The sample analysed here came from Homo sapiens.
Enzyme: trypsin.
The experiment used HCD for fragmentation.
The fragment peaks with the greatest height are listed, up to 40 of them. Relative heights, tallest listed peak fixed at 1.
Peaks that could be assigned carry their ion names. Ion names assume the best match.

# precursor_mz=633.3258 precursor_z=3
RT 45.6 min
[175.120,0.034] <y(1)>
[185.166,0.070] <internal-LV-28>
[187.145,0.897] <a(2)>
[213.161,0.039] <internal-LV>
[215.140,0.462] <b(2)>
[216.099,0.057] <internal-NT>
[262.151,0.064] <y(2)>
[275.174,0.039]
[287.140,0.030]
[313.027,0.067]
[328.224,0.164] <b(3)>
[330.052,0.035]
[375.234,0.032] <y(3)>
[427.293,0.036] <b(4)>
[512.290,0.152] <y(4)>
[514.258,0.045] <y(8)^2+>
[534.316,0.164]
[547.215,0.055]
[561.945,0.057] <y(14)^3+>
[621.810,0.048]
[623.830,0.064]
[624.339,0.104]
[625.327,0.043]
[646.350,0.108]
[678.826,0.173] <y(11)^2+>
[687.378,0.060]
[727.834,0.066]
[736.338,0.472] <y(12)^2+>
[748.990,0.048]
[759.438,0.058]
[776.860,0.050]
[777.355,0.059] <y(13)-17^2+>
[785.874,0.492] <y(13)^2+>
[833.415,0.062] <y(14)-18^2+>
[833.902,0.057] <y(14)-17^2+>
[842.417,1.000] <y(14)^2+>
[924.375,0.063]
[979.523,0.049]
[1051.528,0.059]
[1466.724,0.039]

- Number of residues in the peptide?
  Number of residues: 16.

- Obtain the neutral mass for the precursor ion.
  Neutral mass: 1896.956 Da; formula: (m/z − 1.00728) × 3.

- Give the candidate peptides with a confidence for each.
  TILVDNNTWNNTHISR
Confidence: 0.99